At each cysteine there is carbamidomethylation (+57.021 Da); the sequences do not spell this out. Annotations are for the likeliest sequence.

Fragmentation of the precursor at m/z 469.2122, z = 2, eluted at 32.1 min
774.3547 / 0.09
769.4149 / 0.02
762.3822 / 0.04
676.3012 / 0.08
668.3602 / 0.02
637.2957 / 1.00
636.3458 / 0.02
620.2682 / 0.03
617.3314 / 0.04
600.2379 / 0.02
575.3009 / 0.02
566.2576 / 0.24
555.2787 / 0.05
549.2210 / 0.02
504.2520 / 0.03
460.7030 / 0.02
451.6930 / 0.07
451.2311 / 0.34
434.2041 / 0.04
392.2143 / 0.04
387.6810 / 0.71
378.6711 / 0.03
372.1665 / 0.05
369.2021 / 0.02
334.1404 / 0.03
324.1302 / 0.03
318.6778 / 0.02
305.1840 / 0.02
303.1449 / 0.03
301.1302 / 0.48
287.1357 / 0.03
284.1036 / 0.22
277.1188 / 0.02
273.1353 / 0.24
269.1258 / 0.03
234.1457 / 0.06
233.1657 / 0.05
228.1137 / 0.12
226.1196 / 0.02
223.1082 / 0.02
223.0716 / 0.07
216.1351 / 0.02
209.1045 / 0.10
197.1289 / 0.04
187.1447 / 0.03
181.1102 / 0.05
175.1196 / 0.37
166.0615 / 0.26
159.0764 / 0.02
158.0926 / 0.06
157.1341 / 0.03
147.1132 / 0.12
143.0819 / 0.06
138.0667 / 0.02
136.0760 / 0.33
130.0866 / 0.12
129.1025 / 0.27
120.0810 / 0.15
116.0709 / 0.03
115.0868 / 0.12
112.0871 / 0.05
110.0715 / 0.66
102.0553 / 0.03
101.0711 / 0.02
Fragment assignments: 175.1196 (y(1)), 451.2311 (y(3)), 566.2576 (y(4)), 637.2957 (y(5)), 774.3547 (y(6)), 387.6810 (y(6)++), 301.1302 (b(2)), 372.1665 (b(3)), 158.0926 (y(1)-NH3), 287.1357 (y(2)-NH3), 434.2041 (y(3)-NH3), 620.2682 (y(5)-NH3), 273.1353 (a(2)), 460.7030 (precursor-NH3++), 181.1102 (HA-CO internal), 209.1045 (HA internal), 277.1188 (FE internal), 324.1302 (HAD internal), 334.1404 (ADF internal), 102.0553 (E immonium), 110.0715 (H immonium), 112.0871 (R-NH3 immonium), 120.0810 (F immonium), 136.0760 (Y immonium)
First choice: YHADFER, probability 99%
Modifications: none
Elemental formula: C42H56N12O13
Error: +0.9 ppm
Bond coverage: 5 of 6
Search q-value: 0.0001
Residues the ladder does not order: F5-E6
Apparently also in the isolation window: AALKDHTIYSASK/3 at m/z 468.92, with 143.0819 (b(2)), 147.1132 (y(1)), 234.1457 (y(2)), 305.1840 (y(3)), 392.2143 (y(4)), 555.2787 (y(5)), 636.3458 (b(6)), 668.3602 (y(6)), 769.4149 (y(7))

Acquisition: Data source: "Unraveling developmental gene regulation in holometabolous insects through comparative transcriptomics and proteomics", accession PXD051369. The sample under study is from Bombyx mori. Sample details: material: whole animal; time: pupa, day 3 post-pupation; stage: pupa. The protease here was trypsin. MS2 spectra: HCD, acquired on Orbitrap Exploris 480.